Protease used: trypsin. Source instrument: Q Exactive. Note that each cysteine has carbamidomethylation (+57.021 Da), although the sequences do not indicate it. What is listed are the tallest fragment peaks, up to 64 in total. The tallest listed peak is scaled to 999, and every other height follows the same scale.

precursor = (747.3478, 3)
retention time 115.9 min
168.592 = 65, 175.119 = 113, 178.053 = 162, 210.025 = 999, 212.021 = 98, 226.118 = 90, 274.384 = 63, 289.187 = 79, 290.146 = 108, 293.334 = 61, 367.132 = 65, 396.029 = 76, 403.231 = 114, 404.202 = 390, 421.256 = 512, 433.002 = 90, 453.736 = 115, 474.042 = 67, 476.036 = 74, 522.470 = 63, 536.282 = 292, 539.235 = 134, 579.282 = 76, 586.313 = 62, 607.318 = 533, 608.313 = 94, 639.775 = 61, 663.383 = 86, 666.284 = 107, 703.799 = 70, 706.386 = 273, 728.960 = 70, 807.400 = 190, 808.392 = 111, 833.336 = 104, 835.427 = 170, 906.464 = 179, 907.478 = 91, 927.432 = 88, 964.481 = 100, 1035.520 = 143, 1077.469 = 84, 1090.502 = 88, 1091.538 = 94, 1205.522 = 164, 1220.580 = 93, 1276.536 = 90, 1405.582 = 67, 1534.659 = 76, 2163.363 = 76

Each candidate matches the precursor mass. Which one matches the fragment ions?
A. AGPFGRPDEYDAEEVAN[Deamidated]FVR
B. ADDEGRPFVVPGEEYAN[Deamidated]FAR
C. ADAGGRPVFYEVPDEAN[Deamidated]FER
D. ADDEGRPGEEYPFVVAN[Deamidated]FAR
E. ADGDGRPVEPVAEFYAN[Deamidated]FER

Pick A, AGPFGRPDEYDAEEVAN[Deamidated]FVR. Matches among the b and y ions: 16 for A, 3 for B, 3 for C, 3 for D and 2 for E.

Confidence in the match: 99%
Fragment matches: 175.119 (y1) | 421.256 (y3) | 536.282 (y4) | 607.318 (y5) | 706.386 (y6) | 835.427 (y7) | 964.481 (y8) | 1035.520 (y9) | 226.118 (b3) | 586.313 (b6) | 927.432 (b9) | 1090.502 (b10) | 1205.522 (b11) | 1276.536 (b12) | 1405.582 (b13) | 1534.659 (b14)